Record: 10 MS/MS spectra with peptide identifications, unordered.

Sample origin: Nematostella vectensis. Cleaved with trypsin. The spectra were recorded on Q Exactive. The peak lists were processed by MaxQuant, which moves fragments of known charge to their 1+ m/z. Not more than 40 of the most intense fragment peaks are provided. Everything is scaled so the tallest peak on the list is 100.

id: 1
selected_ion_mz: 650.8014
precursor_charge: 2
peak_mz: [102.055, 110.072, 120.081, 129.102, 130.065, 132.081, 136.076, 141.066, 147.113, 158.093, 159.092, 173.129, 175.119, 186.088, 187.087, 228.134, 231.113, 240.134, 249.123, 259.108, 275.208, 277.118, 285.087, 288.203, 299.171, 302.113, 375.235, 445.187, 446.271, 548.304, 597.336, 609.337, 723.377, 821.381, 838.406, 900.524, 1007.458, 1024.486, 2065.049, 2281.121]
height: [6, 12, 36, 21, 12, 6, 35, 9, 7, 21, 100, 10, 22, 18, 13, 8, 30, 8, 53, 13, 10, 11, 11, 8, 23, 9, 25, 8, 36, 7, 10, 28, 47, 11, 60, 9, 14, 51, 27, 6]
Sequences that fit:
  EFWDNYASIR	99%
What each peak is: imm(W) at 159.092, y7+ at 838.406, a2+ at 249.123, y8+ at 1024.486, y6+ at 723.377, imm(F) at 120.081, y4+ at 446.271, imm(Y) at 136.076, y5+ at 609.337, y3+ at 375.235, y1+ at 175.119, y1-NH3+ at 158.093, y8-NH3+ at 1007.458, b2-H2O+ at 259.108, y7-NH3+ at 821.381, b2+ at 277.118, internal WD at 302.113, y2+ at 288.203, b3-H2O+ at 445.187, a1+ at 102.055

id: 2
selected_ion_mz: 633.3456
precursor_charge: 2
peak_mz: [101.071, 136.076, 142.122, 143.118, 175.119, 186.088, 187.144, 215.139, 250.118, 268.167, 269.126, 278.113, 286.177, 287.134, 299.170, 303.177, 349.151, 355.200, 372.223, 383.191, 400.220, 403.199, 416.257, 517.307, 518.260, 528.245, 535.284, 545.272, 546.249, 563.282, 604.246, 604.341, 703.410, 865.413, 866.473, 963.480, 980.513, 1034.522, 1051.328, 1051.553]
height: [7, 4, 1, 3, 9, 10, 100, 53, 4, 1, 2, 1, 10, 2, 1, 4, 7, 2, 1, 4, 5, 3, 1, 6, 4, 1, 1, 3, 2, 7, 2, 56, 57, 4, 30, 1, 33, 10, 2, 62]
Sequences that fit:
  TLANYVSTLQR	99%
What each peak is: a2+ at 187.144, y9+ at 1051.553, y6+ at 703.410, y5+ at 604.341, b2+ at 215.139, y8+ at 980.513, y7+ at 866.473, y9-NH3+ at 1034.522, b3+ at 286.177, internal AN at 186.088, y1+ at 175.119, b5+ at 563.282, internal ANY at 349.151, imm(Q) at 101.071, y4+ at 517.307, b4+ at 400.220, imm(Y) at 136.076, b4-NH3+ at 383.191, y2+ at 303.177, internal NY-CO at 250.118, b5-H2O+ at 545.272, internal NY at 278.113, a5+ at 535.284, internal LAN at 299.170, a4+ at 372.223, y8-NH3+ at 963.480, y3+ at 416.257, b3-H2O+ at 268.167

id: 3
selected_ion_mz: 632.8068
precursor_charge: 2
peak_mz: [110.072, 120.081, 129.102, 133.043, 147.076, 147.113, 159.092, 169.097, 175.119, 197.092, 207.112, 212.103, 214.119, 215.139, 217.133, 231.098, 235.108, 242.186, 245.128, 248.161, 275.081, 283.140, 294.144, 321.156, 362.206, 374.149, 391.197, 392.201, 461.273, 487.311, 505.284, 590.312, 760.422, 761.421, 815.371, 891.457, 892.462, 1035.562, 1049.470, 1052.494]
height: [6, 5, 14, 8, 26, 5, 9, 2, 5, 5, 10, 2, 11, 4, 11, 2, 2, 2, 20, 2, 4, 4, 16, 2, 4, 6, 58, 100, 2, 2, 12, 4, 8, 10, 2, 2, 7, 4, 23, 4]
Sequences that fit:
  VNC(cam)MGLEVNTK	90%
What each peak is: y1-H2O+ at 129.102, b2+ at 214.119, y7+ at 760.422, imm(C(cam)) at 133.043, b3+ at 374.149, b2-NH3+ at 197.092, y1+ at 147.113, y5+ at 590.312, y3+ at 362.206, y4+ at 461.273, y2+ at 248.161, y8+ at 891.457

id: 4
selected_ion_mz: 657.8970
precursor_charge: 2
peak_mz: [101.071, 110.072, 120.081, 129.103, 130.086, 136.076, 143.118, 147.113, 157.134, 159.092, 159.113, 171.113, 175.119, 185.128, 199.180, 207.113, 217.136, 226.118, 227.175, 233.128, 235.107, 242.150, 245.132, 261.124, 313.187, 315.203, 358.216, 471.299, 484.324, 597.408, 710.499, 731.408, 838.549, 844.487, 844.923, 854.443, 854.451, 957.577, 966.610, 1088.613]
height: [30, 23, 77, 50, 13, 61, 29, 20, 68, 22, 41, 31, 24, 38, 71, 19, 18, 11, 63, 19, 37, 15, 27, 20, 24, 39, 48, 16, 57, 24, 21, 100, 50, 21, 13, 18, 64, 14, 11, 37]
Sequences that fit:
  LIMLLPVGYPAK	99%
What each peak is: y7+ at 731.408, a2+ at 199.180, b2+ at 227.175, imm(Y) at 136.076, y1-H2O+ at 129.103, b3+ at 358.216, y3+ at 315.203, y10+ at 1088.613, y8+ at 844.487, y1+ at 147.113, b4+ at 471.299, y9+ at 957.577, y1-NH3+ at 130.086

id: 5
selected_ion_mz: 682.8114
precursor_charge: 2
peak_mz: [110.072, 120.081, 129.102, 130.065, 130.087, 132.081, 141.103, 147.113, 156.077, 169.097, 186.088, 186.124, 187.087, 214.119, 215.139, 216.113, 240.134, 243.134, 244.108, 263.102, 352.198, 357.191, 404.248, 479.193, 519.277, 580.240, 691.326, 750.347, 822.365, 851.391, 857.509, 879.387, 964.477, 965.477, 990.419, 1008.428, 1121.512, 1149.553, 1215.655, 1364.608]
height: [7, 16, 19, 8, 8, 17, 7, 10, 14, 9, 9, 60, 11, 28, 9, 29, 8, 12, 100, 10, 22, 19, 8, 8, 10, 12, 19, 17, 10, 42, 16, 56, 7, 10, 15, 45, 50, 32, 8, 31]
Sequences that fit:
  GWLEGMGDDKEK	99%
What each peak is: b2+ at 244.108, y8+ at 879.387, y10+ at 1121.512, y9+ at 1008.428, p+ at 1364.608, a2+ at 216.113, y1-H2O+ at 129.102, b3+ at 357.191, y6+ at 691.326, y9-H2O+ at 990.419, internal LE at 243.134, y7+ at 822.365, y1+ at 147.113, y4+ at 519.277, internal LE-CO at 215.139, y3+ at 404.248, y1-NH3+ at 130.087

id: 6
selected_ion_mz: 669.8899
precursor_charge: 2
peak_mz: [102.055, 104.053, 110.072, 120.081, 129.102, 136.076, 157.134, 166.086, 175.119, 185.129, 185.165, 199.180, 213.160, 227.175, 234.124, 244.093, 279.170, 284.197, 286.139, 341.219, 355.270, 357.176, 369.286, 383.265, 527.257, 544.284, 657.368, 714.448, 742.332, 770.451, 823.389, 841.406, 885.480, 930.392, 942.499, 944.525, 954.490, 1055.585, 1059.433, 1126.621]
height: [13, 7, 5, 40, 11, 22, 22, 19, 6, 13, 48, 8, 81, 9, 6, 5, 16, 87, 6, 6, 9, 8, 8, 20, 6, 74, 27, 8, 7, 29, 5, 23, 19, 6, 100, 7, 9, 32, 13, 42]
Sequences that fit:
  VLAIGDLLPNGTR	99%
What each peak is: y9+ at 942.499, b3+ at 284.197, b2+ at 213.160, y5+ at 544.284, a2+ at 185.165, y11+ at 1126.621, y10+ at 1055.585, y7+ at 770.451, y6+ at 657.368, internal LA-CO at 157.134, y8+ at 885.480, internal LA at 185.129, internal LL at 227.175, internal AIGD at 357.176, internal LL-CO at 199.180, internal IGD at 286.139, y5-NH3+ at 527.257, y1+ at 175.119

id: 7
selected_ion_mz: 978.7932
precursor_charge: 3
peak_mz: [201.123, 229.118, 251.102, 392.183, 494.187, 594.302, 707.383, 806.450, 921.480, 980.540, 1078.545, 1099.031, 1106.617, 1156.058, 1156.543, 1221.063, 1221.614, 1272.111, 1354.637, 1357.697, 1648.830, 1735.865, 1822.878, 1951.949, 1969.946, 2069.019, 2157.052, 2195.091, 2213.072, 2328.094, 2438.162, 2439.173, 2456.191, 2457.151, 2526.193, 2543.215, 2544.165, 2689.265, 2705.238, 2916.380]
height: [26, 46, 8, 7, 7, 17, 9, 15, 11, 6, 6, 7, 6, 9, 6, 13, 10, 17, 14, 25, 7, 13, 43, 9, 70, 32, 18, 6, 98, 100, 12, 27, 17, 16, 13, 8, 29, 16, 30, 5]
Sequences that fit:
  VEYSQDGSVFSSYQHNGKDVIFTGNR	99%
What each peak is: y21+ at 2328.094, y20+ at 2213.072, y17+ at 1969.946, b2+ at 229.118, y16+ at 1822.878, y18+ at 2069.019, y22-NH3+ at 2439.173, a2+ at 201.123, y12+ at 1357.697, y23++ at 1272.111, y5+ at 594.302, y22+ at 2456.191, y24-NH3+ at 2689.265, y7+ at 806.450, y15+ at 1735.865, y23-NH3+ at 2526.193, y22-H2O+ at 2438.162, y8+ at 921.480, y17-H2O+ at 1951.949, y21-NH3++ at 1156.058, y6+ at 707.383, y23+ at 2543.215, internal YS at 251.102, internal YSQD at 494.187, b3+ at 392.183, y14+ at 1648.830, y20-H2O+ at 2195.091, y10+ at 1106.617, y19++ at 1078.545

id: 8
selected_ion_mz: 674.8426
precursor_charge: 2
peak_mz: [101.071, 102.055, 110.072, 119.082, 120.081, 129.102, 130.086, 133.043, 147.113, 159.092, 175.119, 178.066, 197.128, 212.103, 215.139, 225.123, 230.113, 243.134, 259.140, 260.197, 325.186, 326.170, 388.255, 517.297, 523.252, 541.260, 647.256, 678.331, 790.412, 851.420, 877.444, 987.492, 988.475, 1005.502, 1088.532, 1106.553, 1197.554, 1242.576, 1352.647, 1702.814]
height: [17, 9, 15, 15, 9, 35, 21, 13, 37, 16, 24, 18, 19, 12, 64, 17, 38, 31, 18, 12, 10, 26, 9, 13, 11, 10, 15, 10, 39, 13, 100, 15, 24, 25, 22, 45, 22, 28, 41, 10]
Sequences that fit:
  ELTQSLC(cam)EQIK	99%
What each peak is: y7+ at 877.444, a2+ at 215.139, y9+ at 1106.553, y6+ at 790.412, internal TQ at 230.113, y1+ at 147.113, y1-H2O+ at 129.102, b2+ at 243.134, b3-H2O+ at 326.170, y8+ at 1005.502, y8-NH3+ at 988.475, y9-H2O+ at 1088.532, y1-NH3+ at 130.086, b2-H2O+ at 225.123, imm(Q) at 101.071, y8-H2O+ at 987.492, imm(C(cam)) at 133.043, y4+ at 517.297, internal TQ-H2O at 212.103, y2+ at 260.197, b5-H2O+ at 541.260, y3+ at 388.255, a1+ at 102.055

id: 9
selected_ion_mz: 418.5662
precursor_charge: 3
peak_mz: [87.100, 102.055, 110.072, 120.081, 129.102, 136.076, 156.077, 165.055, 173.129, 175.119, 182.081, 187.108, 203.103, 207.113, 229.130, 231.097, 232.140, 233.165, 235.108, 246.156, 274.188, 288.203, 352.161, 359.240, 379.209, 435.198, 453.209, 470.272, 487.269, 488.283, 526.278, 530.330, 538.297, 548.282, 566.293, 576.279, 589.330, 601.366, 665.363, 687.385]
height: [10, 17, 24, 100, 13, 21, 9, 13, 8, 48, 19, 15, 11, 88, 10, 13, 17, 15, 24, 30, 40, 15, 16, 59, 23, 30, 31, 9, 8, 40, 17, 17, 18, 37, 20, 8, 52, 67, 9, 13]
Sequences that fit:
  DVHTIVTEIAR	99%
What each peak is: y3+ at 359.240, y5+ at 589.330, y1+ at 175.119, y4+ at 488.283, b5-H2O+ at 548.282, b4+ at 453.209, b4-H2O+ at 435.198, y2+ at 246.156, imm(H) at 110.072, b5+ at 566.293, a5+ at 538.297, imm(E) at 102.055, b3+ at 352.161, a2+ at 187.108, internal TE at 231.097, internal TE-CO at 203.103, y2-NH3+ at 229.130, y4-H2O+ at 470.272, b6+ at 665.363

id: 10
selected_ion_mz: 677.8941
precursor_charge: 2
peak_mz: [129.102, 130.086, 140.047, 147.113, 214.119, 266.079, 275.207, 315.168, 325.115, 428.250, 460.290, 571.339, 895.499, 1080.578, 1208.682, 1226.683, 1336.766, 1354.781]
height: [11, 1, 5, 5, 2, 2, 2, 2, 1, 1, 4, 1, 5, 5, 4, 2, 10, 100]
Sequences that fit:
  VNTLVRPDGQKK	99%
What each peak is: p+ at 1354.781, y1-H2O+ at 129.102, b8+ at 895.499, y1+ at 147.113, b10+ at 1080.578, b11+ at 1208.682, y4+ at 460.290, b3+ at 315.168, y2+ at 275.207, b2+ at 214.119, y1-NH3+ at 130.086, y10++ at 571.339, b4+ at 428.250